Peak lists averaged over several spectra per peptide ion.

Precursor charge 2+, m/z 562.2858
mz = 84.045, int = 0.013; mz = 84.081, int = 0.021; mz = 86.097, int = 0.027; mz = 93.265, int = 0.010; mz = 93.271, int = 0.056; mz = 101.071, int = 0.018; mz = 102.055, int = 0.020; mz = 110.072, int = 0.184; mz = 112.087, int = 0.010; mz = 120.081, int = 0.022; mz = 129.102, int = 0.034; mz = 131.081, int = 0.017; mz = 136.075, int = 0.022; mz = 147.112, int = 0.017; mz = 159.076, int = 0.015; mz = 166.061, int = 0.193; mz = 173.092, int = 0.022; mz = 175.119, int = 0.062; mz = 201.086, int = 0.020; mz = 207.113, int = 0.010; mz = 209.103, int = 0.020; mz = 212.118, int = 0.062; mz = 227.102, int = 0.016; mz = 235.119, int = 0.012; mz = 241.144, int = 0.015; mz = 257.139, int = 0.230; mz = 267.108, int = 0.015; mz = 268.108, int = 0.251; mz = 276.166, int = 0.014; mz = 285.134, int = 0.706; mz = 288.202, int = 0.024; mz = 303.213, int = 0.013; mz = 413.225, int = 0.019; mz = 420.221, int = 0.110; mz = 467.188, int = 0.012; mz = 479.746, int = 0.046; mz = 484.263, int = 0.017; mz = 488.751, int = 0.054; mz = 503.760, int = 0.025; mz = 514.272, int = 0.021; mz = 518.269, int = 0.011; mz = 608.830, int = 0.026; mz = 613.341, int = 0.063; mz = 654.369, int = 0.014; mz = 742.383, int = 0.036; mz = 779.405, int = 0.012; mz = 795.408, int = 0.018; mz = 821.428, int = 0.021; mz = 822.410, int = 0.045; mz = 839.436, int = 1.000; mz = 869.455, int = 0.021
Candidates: {"FHPEVTHTR": "99%"}
Calculated mass: 1122.5570 Da
Explained intensity: 72%
Order not fixed by the main ion series: none
Ions assigned: 84.045 is Imm-E-H2O | 102.055 is Imm-E | 110.072 is Imm-H | 112.087 is Imm-R-NH3 | 120.081 is Imm-F | 175.119 is y1 | 227.102 is PE internal | 235.119 is HP internal | 257.139 is a2 | 276.166 is y2 | 285.134 is b2 | 413.225 is y3 | 420.221 is y7(2+) | 479.746 is y8-H2O(2+) | 488.751 is y8(2+) | 514.272 is y4 | 613.341 is y5 | 742.383 is y6 | 821.428 is y7-H2O | 822.410 is y7-NH3 | 839.436 is y7

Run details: Taxonomy: Escherichia coli. Fragmentation was done with HCD.